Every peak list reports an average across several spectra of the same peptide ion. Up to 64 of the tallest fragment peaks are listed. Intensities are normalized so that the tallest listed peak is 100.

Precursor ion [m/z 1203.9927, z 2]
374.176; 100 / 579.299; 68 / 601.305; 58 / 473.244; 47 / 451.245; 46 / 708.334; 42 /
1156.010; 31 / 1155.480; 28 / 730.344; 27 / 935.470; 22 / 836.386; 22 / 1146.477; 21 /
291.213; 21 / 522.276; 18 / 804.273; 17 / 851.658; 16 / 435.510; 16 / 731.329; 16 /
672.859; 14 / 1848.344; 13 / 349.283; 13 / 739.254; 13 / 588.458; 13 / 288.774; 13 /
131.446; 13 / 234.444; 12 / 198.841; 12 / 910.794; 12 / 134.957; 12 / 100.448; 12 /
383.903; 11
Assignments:
291.213,y1+
451.245,y2+
522.276,y3+
579.299,y4+
708.334,y5+
836.386,y6+
935.470,y7+
374.176,b2+
473.244,b3+
601.305,b4+
730.344,b5+
Peptide call: [iTRAQ4plex]-NDVQEGS[Phospho]C[Carbamidomethyl]ENDVQEGAC[Carbamidomethyl]K[iTRAQ4plex] [0.99]
Mods: an iTRAQ 4-plex tag on the N-terminus, phosphorylation on S7, carbamidomethylation on C8, carbamidomethylation on C17 and an iTRAQ 4-plex tag on K18; Chemical formula: C85[13C]6H148N27[15N]2O41PS2; Explained intensity: 61%

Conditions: The origin of the sample is Plasmodium falciparum. MS/MS fragmentation: HCD.